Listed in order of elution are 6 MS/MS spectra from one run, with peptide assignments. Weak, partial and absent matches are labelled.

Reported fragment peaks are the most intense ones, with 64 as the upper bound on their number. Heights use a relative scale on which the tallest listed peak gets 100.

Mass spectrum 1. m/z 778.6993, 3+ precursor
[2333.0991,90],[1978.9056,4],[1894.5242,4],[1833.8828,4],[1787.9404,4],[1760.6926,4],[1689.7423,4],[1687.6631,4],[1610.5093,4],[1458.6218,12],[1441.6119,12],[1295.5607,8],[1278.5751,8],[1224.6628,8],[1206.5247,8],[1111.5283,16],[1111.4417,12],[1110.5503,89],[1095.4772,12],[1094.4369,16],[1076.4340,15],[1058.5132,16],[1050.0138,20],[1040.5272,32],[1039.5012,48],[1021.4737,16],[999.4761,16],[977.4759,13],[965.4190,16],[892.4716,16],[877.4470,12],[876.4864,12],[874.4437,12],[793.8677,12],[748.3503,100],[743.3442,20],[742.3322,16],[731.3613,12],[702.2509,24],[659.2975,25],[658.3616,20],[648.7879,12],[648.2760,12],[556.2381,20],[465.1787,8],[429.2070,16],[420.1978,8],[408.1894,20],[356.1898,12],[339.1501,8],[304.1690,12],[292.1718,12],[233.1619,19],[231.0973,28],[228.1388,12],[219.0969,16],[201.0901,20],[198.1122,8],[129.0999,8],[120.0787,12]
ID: QVQC[Glutathione]ISFIAYKPPSFTEA [low]
Explained peaks: 219.0969 (y2) | 748.3503 (y7) | 1039.5012 (y9) | 1110.5503 (y10) | 1978.9056 (y15) | 228.1388 (b2) | 356.1898 (b3) | 1111.4417 (b7) | 1295.5607 (b9) | 1458.6218 (b10) | 793.8677 (b11(2+)) | 1058.5132 (b16(2+)) | 201.0901 (y2-H2O) | 1094.4369 (b7-NH3) | 1206.5247 (b8-H2O) | 1441.6119 (b10-NH3) | 999.4761 (b15-NH3(2+)) | 231.0973 (int(TE)) | 659.2975 (int(PPSFTE)) | 120.0787 (F immonium)

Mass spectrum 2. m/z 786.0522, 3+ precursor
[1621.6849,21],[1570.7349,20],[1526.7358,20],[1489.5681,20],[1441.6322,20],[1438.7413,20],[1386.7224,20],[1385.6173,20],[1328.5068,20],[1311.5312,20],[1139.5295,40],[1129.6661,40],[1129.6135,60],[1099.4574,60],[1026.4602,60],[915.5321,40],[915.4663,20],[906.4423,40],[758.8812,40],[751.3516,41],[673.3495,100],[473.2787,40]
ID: NSDIDPQEAQQTLEIAEANLR isolated at M+1 [low]; else NSDIDPQEAQ[Deamidated]QTLEIAEANLR [very low]
Explained peaks for the first candidate: 473.2787 (y4) | 673.3495 (y6) | 1129.6135 (y10) | 1438.7413 (y13-H2O)

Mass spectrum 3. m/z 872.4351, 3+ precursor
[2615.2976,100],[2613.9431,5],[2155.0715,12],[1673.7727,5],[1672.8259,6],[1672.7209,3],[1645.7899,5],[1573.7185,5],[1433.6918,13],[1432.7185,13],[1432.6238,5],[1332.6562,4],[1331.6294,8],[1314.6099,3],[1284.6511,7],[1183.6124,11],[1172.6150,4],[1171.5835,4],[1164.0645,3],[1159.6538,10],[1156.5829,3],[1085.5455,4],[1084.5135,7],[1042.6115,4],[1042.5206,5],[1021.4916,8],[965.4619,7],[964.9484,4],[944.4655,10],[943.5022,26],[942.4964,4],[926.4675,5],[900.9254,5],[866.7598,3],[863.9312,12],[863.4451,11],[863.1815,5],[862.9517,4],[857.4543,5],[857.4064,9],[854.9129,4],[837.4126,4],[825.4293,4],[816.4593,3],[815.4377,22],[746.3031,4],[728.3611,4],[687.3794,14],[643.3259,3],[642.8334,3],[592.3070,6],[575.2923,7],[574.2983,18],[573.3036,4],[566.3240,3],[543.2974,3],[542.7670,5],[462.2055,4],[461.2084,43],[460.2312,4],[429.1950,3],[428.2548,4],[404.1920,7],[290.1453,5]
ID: GRDTLGQEINVTC[Carbamidomethyl]EVQQLLGNN[Deamidated]R [moderate]; else GRDTLGQEINVTC[Carbamidomethyl]EVQQLLGN[Deamidated]NR [very low]
Explained peaks for the first candidate: 290.1453 (y2) | 404.1920 (y3) | 461.2084 (y4) | 574.2983 (y5) | 687.3794 (y6) | 815.4377 (y7) | 943.5022 (y8) | 1171.5835 (y10) | 1331.6294 (y11) | 1645.7899 (y14) | 944.4655 (y16(2+)) | 543.2974 (b5) | 728.3611 (b7) | 857.4064 (b8) | 542.7670 (b10(2+)) | 1183.6124 (b11) | 592.3070 (b11(2+)) | 1284.6511 (b12) | 642.8334 (b12(2+)) | 1573.7185 (b14) | 1672.8259 (b15) | 900.9254 (b16(2+)) | 964.9484 (b17(2+)) | 1021.4916 (b18(2+)) | 2155.0715 (b19) | 926.4675 (y8-NH3) | 1314.6099 (y11-NH3) | 866.7598 (precursor-NH3(3+))

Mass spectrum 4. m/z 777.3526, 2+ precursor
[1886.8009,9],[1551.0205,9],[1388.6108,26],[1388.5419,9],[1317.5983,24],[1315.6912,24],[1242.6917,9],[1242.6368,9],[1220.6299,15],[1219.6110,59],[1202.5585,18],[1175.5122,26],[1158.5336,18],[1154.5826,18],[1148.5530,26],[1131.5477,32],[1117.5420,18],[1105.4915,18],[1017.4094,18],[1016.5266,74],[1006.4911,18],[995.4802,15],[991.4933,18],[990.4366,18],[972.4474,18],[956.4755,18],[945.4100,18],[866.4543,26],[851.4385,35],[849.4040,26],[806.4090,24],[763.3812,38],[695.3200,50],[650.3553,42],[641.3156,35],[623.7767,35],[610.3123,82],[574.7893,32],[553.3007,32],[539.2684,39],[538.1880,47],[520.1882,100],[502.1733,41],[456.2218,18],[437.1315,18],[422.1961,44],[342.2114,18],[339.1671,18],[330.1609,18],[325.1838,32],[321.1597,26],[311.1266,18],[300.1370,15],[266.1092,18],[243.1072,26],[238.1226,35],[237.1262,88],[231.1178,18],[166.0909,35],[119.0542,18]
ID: S[Phospho]APTTPINQNAAAAF [high]
Theoretical neutral mass: 1552.6923 Da
Explained peaks: 237.1262 (y2) | 1016.5266 (y10) | 1117.5420 (y11) | 538.1880 (b5) | 990.4366 (b9) | 1175.5122 (b11) | 1317.5983 (b13) | 1388.6108 (b14) | 238.1226 (b3-H3PO4) | 339.1671 (b4-H3PO4) | 520.1882 (b5-H2O) | 650.3553 (b7-H3PO4) | 1006.4911 (b10-H3PO4) | 1148.5530 (b12-H3PO4) | 1219.6110 (b13-H3PO4)

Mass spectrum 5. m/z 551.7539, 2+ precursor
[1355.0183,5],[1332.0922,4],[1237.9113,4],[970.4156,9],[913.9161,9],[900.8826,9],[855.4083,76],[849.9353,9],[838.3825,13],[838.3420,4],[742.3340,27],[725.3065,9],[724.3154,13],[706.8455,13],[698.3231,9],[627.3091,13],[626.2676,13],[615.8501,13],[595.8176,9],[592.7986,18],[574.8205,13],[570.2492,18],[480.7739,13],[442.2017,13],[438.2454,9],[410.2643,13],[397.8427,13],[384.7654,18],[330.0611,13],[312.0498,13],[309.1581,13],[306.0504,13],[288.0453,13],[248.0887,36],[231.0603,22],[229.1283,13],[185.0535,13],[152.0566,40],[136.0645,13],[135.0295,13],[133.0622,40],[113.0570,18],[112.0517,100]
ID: DPTQQTAIDN [very high]
Theoretical neutral mass: 1101.4938 Da
Explained peaks: 133.0622 (y1) | 248.0887 (y2) | 442.2017 (b4) | 570.2492 (b5) | 742.3340 (b7) | 855.4083 (b8) | 231.0603 (y2-NH3) | 724.3154 (b7-H2O) | 725.3065 (b7-NH3) | 838.3825 (b8-NH3) | 627.3091 (int(PTQQTA))

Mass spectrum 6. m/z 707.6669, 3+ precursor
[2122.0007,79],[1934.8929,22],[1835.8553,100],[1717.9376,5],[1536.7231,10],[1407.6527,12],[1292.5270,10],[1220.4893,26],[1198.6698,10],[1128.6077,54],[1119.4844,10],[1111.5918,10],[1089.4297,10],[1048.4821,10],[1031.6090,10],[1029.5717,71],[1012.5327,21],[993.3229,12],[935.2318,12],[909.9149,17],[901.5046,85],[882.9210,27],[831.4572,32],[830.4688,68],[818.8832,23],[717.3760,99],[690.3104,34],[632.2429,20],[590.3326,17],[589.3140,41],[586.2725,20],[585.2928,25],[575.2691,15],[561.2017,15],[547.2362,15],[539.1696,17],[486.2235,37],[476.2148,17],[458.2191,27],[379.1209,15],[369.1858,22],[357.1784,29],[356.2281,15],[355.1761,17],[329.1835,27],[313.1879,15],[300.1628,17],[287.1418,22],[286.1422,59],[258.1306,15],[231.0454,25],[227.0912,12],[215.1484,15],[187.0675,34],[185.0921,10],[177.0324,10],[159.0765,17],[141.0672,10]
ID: ADVAEVC[Glutathione]VQALQLEEAK [high]
Theoretical neutral mass: 2119.9766 Da
Explained peaks: 589.3140 (y5) | 717.3760 (y6) | 830.4688 (y7) | 901.5046 (y8) | 1029.5717 (y9) | 1128.6077 (y10) | 1536.7231 (y11) | 882.9210 (y13(2+)) | 1835.8553 (y14) | 1934.8929 (y15) | 286.1422 (b3) | 357.1784 (b4) | 486.2235 (b5) | 585.2928 (b6) | 1220.4893 (b9) | 329.1835 (y3-H2O) | 458.2191 (y4-H2O) | 1012.5327 (y9-NH3) | 1111.5918 (y10-NH3) | 909.9149 (y14-NH3(2+)) | 159.0765 (a2) | 313.1879 (int(QAL))

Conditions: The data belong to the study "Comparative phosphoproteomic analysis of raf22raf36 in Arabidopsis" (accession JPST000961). Origin (species): Arabidopsis thaliana. Cleavage enzyme: trypsin. The instrument was TripleTOF 5600.